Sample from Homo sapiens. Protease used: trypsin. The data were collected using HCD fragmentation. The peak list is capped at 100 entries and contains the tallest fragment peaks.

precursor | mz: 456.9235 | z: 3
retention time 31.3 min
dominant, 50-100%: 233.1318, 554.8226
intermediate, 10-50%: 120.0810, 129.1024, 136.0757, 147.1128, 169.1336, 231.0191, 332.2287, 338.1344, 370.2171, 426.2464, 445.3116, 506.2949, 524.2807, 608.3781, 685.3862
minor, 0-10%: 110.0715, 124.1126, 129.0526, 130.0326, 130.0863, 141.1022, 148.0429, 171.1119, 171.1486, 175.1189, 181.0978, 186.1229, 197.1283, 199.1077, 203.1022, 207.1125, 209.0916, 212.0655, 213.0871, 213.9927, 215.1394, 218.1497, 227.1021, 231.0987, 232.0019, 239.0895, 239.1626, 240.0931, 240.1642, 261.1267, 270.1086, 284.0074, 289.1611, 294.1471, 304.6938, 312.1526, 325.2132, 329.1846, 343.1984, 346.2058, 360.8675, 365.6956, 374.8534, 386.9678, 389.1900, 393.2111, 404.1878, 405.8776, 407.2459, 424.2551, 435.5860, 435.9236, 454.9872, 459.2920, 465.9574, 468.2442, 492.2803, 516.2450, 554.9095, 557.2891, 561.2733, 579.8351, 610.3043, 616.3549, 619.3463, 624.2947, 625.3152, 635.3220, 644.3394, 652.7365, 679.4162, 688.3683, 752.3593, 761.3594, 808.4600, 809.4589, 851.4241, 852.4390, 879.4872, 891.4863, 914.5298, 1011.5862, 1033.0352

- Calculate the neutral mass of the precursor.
  First m/z − 1.00728, then × 3: 1367.749 Da.

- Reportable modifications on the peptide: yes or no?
  Affirmative: oxidation on M1.

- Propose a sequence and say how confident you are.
  M(+15.99)IPPTKPEIQAK
Match confidence: confident
Runners-up: nothing close

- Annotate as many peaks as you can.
  129.1024 y1-18
130.0863 y1-17
147.1128 y1
197.1283 b2-64
218.1497 y2
233.1318 a2
261.1267 b2
329.1846 y3-17
343.1984 y6^2
346.2058 y3
370.2171 y10^3
407.2459 y7^2
424.2551 internal-PPTK
459.2920 y4
468.2442 internal-PEIQ
492.2803 b5-64
506.2949 y9^2
554.8226 y10^2
685.3862 y6
914.5298 y8
1011.5862 y9